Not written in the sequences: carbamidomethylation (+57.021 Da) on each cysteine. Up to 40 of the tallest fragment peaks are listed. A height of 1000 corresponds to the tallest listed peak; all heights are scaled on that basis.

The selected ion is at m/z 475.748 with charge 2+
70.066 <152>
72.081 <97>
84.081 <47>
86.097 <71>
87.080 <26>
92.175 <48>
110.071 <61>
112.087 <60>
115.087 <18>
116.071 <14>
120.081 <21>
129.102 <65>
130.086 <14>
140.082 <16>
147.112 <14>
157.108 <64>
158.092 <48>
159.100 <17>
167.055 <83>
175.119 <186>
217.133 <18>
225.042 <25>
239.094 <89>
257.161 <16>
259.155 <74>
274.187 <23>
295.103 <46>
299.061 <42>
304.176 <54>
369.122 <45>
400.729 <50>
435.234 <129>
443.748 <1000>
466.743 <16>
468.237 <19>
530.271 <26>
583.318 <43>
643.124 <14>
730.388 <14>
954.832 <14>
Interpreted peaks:
175.119 → y_1 +R
274.187 → y_2 +V
304.176 → b_2 +RF
530.271 → b_4 +PE
157.108 → y_1-H2O
158.092 → y_1-NH3
257.161 → y_2-NH3
583.318 → y_5-CH4SO
730.388 → y_6-CH4SO
443.748 → precursor-CH4SO²⁺
466.743 → precursor-H2O²⁺
70.066 → imm. P
72.081 → imm. V
112.087 → imm. R-NH3
120.081 → imm. F
Possible sequences:
1) RFPEM[Oxidation]VR: 0.99
Mods: oxidation on M5 | Chemical formula: C41H67N13O11S | Calculated monoisotopic mass: 949.4804 Da | Intensity explained: 63% | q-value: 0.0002 | Protein: DUF3010 domain-containing protein (VSAL_II0589, B6ERL0) | Observed mass: 949.481 Da

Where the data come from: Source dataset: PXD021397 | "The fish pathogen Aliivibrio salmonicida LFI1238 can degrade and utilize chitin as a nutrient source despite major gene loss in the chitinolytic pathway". The sample derives from Aliivibrio salmonicida LFI1238. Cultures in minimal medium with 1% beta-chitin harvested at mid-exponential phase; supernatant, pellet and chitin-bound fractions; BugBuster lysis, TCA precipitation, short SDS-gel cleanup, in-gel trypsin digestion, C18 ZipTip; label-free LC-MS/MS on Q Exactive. Sample conditions: strain: LFI1238; medium: minimal medium with 1% beta-chitin as sole carbon source; time: mid-exponential phase. Digestion was done with trypsin. Acquired on Q Exactive with HCD.